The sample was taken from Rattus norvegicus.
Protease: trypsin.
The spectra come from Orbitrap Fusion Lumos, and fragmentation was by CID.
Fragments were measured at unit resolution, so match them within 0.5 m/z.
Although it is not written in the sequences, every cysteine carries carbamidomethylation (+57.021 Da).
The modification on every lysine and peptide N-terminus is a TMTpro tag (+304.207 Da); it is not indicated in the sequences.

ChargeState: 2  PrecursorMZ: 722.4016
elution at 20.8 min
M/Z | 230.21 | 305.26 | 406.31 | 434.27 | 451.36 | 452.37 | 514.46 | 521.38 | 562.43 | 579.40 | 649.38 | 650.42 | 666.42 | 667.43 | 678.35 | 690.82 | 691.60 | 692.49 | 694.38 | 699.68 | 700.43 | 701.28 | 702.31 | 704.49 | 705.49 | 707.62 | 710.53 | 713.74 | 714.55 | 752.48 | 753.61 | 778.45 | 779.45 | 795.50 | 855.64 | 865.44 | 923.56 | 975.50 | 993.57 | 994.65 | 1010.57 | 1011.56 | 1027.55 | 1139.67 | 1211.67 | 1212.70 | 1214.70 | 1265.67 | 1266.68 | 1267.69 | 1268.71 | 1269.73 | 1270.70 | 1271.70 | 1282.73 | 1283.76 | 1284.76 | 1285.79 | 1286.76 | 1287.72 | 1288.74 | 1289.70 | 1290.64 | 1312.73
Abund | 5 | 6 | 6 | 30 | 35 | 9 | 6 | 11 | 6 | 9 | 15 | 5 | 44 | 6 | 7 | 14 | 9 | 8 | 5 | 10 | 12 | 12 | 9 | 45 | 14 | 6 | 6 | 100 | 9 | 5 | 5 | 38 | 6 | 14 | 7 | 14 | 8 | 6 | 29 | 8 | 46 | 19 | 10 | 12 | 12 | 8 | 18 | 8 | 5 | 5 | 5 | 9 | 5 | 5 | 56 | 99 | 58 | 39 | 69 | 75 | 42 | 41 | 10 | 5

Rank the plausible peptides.
ESQESQK (high, 99%)

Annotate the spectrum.
406.31 a1 | 434.27 b1 | 451.36 y1 | 452.37 y1 isotope | 521.38 b2 | 562.43 y2-NH3 | 579.40 y2 | 649.38 b3 | 650.42 b3 isotope | 666.42 y3 | 667.43 y3 isotope | 713.74 precursor-H2O^2+ | 778.45 b4 | 779.45 b4 isotope | 795.50 y4 | 865.44 b5 | 923.56 y5 | 975.50 b6-H2O | 993.57 b6 or y6-NH3 | 1010.57 y6 | 1011.56 y6 isotope

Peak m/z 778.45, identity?
Identity of m/z 778.45: b4 - the first 4 residues (ESQE), charge 1+.